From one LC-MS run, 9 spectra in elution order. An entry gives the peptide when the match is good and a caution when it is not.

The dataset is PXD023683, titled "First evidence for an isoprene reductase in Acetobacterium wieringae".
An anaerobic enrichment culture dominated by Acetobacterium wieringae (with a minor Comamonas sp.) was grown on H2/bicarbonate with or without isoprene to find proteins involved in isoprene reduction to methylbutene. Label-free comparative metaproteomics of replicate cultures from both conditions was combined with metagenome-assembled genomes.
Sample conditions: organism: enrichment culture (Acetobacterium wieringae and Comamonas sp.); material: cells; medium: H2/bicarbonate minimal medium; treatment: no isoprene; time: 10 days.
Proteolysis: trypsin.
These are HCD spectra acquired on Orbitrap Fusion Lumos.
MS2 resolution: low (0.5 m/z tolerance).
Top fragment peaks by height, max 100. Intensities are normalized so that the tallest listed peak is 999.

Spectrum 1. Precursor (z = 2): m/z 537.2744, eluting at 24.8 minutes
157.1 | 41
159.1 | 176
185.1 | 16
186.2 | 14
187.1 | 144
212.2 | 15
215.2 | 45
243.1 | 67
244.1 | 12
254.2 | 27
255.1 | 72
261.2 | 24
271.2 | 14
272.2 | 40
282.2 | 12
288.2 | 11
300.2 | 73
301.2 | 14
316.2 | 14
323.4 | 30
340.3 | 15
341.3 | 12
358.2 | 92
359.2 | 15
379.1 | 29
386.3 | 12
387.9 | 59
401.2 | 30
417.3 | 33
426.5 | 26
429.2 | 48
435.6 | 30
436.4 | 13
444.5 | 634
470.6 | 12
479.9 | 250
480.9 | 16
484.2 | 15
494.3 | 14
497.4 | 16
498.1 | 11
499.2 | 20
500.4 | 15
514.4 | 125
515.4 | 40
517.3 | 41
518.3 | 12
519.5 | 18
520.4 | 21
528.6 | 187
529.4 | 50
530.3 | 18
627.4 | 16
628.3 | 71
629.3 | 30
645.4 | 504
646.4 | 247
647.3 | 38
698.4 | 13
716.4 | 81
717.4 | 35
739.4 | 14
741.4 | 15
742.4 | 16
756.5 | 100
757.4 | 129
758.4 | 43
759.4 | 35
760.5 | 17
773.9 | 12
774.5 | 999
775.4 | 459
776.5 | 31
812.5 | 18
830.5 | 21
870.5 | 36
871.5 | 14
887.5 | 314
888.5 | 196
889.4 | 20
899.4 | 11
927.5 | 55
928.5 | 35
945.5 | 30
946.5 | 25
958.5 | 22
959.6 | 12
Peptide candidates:
1. N[Deamidated]AIEMRPNK (0.98)
Chemical formula: C44H76N14O15S | Calculated monoisotopic mass: 1072.5335 Da | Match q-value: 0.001
Annotation:
159.1: a2
187.1: b2
243.1: y2-H2O
261.2: y2
272.2: a3
300.2: b3
323.4: y5++
358.2: y3
359.2: y3 isotope
387.9: y6++
401.2: a4
429.2: b4
444.5: y7++
479.9: y8++
514.4: y4
515.4: y4 isotope
528.6: precursor-H2O++
628.3: y5-NH3
629.3: y5-NH3 isotope
645.4: y5
646.4: y5 isotope
716.4: b6
717.4: b6 isotope
756.5: y6-H2O
757.4: y6-NH3
758.4: y6-NH3 isotope
774.5: y6
775.4: y6 isotope
870.5: y7-NH3
871.5: y7-NH3 isotope
887.5: y7
888.5: y7 isotope
927.5: b8
928.5: b8 isotope
958.5: y8
959.6: y8 isotope

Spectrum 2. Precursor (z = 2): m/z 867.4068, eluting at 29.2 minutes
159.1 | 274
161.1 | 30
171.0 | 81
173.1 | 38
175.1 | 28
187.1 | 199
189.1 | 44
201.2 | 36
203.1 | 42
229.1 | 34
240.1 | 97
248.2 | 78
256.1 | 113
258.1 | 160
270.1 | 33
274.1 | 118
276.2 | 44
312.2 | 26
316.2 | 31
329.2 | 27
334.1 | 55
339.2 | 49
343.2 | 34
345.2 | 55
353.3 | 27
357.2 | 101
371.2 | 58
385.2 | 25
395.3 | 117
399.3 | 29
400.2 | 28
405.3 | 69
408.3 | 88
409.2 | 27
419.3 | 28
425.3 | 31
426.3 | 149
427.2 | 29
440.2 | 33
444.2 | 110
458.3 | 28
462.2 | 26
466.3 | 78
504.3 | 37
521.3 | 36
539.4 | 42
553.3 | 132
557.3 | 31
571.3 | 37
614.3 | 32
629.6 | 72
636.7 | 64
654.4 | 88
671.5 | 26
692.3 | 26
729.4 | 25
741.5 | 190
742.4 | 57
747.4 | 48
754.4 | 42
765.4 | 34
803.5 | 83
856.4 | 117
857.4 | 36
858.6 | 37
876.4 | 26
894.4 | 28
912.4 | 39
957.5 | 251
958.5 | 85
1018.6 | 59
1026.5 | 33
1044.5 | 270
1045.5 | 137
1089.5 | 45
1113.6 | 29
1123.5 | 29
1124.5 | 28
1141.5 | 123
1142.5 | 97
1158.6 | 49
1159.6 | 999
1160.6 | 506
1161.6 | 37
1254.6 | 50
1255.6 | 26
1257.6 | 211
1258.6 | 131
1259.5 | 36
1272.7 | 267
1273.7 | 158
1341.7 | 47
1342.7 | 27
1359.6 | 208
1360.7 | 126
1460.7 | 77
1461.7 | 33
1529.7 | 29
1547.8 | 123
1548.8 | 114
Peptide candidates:
1. SVSTSLN[Deamidated]STDSTSAFTK (0.90)
Chemical formula: C71H116N18O32 | Calculated monoisotopic mass: 1732.8003 Da | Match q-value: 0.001
Annotation:
159.1: a2
187.1: b2
248.2: y2
256.1: b3-H2O
274.1: b3
357.2: b4-H2O
395.3: y3
444.2: b5-H2O
462.2: b5
466.3: y4
553.3: y5
557.3: b6-H2O
654.4: y6
741.5: y7
742.4: y7 isotope
856.4: y8
857.4: y8 isotope
858.6: precursor-H2O++
957.5: y9
958.5: y9 isotope
1026.5: y10-H2O
1044.5: y10
1045.5: y10 isotope
1141.5: y11-H2O
1159.6: y11
1160.6: y11 isotope
1254.6: y12-H2O
1272.7: y12
1273.7: y12 isotope
1341.7: y13-H2O
1359.6: y13
1360.7: y13 isotope
1460.7: y14
1461.7: y14 isotope
1529.7: y15-H2O
1547.8: y15
1548.8: y15 isotope

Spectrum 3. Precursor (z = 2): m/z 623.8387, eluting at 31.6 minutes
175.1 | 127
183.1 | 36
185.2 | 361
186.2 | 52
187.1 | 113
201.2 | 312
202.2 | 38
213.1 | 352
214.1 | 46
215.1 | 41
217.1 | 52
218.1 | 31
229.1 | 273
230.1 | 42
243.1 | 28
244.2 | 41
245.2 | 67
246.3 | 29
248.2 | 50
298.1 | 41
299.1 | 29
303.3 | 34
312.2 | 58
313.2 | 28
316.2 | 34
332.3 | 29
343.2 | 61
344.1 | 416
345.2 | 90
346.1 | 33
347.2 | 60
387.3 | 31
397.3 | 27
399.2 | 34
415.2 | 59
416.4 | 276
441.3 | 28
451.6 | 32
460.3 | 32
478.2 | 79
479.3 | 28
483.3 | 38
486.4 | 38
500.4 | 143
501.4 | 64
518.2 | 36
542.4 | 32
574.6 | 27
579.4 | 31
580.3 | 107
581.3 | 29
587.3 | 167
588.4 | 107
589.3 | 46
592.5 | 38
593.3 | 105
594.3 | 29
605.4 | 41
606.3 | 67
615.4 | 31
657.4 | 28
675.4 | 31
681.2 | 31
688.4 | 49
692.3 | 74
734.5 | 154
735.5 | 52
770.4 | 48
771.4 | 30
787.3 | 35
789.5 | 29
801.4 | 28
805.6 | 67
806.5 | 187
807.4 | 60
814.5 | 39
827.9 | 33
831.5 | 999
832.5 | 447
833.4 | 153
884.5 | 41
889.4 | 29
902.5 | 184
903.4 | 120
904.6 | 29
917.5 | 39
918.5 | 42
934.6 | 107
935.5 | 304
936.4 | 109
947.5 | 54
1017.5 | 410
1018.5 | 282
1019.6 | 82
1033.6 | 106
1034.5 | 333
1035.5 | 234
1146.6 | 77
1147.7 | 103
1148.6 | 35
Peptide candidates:
1. VLVENVN[Deamidated]MVTK (0.95)
Chemical formula: C54H95N13O18S | Calculated monoisotopic mass: 1245.6639 Da | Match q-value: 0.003
Annotation:
185.2: a2
213.1: b2
248.2: y2
312.2: b3
347.2: y3
441.3: b4
460.3: y4-H2O
478.2: y4
479.3: y4 isotope
593.3: y5
594.3: y5 isotope
675.4: y6-NH3
692.3: y6
789.5: y7-NH3
806.5: y7
807.4: y7 isotope
917.5: y8-H2O
918.5: y8-NH3
935.5: y8
936.4: y8 isotope
1017.5: y9-NH3
1018.5: y9-NH3 isotope
1034.5: y9
1035.5: y9 isotope
1147.7: y10
1148.6: y10 isotope

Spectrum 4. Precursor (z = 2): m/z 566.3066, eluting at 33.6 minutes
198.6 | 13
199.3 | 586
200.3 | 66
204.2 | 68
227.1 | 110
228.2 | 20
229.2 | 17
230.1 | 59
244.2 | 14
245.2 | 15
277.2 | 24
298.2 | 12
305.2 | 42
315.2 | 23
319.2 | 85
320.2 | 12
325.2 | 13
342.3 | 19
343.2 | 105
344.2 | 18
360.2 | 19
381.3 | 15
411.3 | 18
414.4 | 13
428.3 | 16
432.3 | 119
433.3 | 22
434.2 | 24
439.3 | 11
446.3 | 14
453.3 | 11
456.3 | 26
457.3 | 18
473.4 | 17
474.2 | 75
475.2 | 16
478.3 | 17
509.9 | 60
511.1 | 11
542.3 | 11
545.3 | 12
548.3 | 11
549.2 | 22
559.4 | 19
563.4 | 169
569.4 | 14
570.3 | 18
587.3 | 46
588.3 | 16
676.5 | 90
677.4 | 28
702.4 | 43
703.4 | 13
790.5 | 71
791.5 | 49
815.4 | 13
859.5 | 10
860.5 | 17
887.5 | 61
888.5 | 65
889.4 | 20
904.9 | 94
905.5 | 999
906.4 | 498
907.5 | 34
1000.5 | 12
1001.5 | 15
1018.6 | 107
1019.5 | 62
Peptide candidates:
1. LIN[Deamidated]NIMLDGK (0.85)
2. LINN[Deamidated]IMLDGK (0.15)
Localization is not certain.
Chemical formula: C49H86N12O16S | Calculated monoisotopic mass: 1130.6005 Da | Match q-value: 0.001
Annotation for the first candidate:
199.3: a2
204.2: y2
227.1: b2
319.2: y3
432.3: y4
433.3: y4 isotope
456.3: b4
509.9: y9++
563.4: y5
676.5: y6
677.4: y6 isotope
790.5: y7
887.5: y8-H2O
888.5: y8-NH3
889.4: y8-NH3 isotope
905.5: y8
906.4: y8 isotope
1018.6: y9
1019.5: y9 isotope

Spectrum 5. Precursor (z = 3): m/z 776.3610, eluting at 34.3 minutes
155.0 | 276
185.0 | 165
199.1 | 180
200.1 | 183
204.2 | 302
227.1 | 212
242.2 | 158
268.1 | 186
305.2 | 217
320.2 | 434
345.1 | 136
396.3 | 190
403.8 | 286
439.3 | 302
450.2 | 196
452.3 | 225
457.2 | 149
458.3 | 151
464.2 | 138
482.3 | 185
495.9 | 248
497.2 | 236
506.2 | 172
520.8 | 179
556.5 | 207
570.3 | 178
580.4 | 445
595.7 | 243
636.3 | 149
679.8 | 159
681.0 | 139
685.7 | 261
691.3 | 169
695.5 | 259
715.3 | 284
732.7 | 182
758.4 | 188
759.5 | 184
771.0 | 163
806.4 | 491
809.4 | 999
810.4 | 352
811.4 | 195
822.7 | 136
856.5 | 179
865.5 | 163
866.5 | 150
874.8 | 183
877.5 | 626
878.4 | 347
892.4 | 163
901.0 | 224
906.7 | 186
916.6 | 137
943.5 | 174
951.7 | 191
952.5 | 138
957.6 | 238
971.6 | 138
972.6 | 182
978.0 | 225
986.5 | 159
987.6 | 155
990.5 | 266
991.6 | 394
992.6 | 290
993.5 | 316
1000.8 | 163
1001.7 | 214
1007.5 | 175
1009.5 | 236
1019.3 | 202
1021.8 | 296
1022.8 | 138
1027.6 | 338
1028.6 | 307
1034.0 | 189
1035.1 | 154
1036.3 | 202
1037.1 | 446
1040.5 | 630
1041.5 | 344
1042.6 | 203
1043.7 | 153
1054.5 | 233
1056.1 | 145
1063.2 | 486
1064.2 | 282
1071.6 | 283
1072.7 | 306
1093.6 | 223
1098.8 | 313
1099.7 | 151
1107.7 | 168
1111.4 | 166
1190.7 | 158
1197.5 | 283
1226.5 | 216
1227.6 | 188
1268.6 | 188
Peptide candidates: no peptide assigned

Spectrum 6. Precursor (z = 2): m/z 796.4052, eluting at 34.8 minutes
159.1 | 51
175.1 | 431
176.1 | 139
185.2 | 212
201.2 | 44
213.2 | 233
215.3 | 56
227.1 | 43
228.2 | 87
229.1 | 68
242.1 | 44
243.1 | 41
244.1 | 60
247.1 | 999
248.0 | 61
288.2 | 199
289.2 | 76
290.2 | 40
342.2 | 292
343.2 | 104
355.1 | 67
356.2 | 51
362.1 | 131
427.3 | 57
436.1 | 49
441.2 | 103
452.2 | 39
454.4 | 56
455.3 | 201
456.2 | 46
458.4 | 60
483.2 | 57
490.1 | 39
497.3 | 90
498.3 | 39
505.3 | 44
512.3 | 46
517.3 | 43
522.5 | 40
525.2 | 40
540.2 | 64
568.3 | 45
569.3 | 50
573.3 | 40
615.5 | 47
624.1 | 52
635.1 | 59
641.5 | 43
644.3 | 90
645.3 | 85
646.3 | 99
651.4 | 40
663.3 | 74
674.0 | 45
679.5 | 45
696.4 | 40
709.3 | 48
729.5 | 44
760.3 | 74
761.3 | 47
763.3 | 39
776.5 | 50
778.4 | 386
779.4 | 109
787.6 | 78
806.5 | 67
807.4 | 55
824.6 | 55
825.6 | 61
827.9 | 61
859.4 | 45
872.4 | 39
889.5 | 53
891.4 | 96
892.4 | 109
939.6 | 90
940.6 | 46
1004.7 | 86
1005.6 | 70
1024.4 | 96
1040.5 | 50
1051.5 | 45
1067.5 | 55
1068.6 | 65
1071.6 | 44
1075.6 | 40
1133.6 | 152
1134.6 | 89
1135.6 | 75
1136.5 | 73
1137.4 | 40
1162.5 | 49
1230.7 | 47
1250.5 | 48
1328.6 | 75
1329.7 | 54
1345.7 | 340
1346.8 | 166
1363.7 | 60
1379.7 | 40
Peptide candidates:
1. IVEILKQDQYDPM (0.99)
Chemical formula: C71H114N16O23S | Calculated monoisotopic mass: 1590.7963 Da | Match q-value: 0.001 | Termini: one end was not made by the enzyme
Annotation:
185.2: a2
213.2: b2
247.1: y2
342.2: b3
362.1: y3
427.3: a4
455.3: b4
456.2: b4 isotope
525.2: y4
568.3: b5
569.3: y9++
679.5: b6-NH3
696.4: b6
806.5: b7-H2O
824.6: b7
939.6: b8
940.6: b8 isotope
1024.4: y8
1067.5: b9
1230.7: b10
1250.5: y10
1328.6: b11-NH3
1329.7: b11-NH3 isotope
1345.7: b11
1346.8: b11 isotope
1379.7: y11

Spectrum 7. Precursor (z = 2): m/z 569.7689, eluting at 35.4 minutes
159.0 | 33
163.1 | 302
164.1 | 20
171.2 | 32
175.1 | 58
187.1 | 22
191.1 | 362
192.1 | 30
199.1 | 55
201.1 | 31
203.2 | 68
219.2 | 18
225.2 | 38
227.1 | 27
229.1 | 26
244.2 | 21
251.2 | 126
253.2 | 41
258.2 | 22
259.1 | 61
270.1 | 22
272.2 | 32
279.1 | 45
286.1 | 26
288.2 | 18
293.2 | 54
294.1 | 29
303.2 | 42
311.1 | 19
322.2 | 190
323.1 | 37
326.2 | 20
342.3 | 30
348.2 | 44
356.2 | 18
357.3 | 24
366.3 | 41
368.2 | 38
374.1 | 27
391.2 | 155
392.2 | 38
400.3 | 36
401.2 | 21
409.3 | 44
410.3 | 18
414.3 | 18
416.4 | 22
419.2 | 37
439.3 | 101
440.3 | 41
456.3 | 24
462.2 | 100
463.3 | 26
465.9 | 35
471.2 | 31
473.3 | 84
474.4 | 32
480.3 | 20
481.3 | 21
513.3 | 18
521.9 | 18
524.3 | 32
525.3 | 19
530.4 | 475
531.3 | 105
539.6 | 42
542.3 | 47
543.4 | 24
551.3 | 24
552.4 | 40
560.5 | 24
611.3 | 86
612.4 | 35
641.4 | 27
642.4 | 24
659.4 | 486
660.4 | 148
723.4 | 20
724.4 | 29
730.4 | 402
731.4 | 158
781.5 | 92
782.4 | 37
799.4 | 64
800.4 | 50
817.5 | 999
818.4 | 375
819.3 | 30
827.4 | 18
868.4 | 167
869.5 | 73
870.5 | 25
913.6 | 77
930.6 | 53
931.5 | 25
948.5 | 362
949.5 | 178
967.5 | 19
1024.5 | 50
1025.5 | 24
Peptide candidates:
1. [Carbamyl]-FMSAEGGLQR (0.85)
Chemical formula: C47H75N15O16S | Calculated monoisotopic mass: 1137.5237 Da | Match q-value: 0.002
Annotation:
163.1: a1
175.1: y1
191.1: b1
303.2: y2
322.2: b2
391.2: b3-H2O
416.4: y3
456.3: y4-NH3
462.2: b4-H2O
463.3: b4-H2O isotope
473.3: y4
474.4: y4 isotope
480.3: b4
530.4: y5
531.3: y5 isotope
641.4: y6-H2O
659.4: y6
660.4: y6 isotope
723.4: b7
730.4: y7
731.4: y7 isotope
799.4: y8-H2O
817.5: y8
818.4: y8 isotope
930.6: y9-H2O
948.5: y9
949.5: y9 isotope

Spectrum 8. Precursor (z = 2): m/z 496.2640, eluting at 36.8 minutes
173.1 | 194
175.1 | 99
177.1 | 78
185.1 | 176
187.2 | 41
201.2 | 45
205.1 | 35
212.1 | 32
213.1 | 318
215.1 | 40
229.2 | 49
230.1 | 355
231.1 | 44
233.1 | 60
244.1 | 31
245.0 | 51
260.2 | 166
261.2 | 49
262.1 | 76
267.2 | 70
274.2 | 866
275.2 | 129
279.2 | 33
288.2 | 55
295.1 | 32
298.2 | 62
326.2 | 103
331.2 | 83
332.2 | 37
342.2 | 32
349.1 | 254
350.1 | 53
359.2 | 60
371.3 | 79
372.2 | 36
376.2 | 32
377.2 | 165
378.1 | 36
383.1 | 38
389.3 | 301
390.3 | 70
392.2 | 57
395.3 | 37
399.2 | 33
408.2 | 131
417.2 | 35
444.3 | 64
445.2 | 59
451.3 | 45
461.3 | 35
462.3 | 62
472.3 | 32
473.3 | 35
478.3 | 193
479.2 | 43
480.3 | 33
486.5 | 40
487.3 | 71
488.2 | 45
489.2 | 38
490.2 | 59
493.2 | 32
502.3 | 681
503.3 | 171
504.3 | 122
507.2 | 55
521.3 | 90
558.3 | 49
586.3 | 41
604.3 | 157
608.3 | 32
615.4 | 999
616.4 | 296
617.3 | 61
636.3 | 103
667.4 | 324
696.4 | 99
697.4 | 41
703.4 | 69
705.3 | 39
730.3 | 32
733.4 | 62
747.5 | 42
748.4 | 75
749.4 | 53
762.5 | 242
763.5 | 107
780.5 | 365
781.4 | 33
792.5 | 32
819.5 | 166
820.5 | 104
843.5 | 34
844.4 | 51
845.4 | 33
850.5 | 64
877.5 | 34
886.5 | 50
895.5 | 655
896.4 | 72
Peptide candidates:
1. DGGFLLDVR (0.99)
Chemical formula: C44H70N12O14 | Calculated monoisotopic mass: 990.5134 Da | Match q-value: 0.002 | Termini: one end was not made by the enzyme
Annotation:
173.1: b2
175.1: y1
212.1: b3-H2O
230.1: b3
274.2: y2
349.1: a4
359.2: b4-H2O
371.3: y3-H2O
377.2: b4
378.1: b4 isotope
389.3: y3
390.3: y3 isotope
472.3: b5-H2O
490.2: b5
502.3: y4
503.3: y4 isotope
615.4: y5
616.4: y5 isotope
762.5: y6
763.5: y6 isotope
819.5: y7
820.5: y7 isotope

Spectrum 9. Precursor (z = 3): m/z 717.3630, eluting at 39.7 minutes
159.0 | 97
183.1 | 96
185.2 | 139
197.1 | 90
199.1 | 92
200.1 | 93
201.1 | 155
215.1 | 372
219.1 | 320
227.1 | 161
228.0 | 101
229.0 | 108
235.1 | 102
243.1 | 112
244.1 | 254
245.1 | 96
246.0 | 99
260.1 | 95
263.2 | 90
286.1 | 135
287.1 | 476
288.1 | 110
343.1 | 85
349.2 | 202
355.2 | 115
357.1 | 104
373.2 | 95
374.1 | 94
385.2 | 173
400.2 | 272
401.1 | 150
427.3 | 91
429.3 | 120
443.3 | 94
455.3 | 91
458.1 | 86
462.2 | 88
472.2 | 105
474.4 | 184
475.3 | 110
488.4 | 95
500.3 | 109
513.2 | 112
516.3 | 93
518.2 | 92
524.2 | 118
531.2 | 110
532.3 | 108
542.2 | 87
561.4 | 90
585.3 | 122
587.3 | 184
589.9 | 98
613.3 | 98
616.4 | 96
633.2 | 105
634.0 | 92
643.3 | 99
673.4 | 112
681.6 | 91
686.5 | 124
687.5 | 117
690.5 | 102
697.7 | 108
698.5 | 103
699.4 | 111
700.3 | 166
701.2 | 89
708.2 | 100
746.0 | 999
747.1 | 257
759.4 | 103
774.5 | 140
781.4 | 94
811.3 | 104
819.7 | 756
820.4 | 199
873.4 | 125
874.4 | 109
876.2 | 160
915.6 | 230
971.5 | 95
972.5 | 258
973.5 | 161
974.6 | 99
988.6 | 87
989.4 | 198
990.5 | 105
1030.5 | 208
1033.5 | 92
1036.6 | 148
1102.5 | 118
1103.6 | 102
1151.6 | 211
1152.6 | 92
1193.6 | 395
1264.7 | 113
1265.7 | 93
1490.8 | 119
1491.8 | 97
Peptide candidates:
1. [Carbamyl]-DQLIFPEIDYDKVEQVR (0.80)
Annotation:
159.0: b1
287.1: b2
400.2: b3
500.3: b8++
531.2: y4
633.2: y10++
643.3: b5-NH3
697.7: y11++
746.0: y12++
819.7: y13++
873.4: y7
876.2: y14++
988.6: b16++
1036.6: y8
1151.6: y9
1152.6: y9 isotope
1264.7: y10
1265.7: y10 isotope
1490.8: y12
1491.8: y12 isotope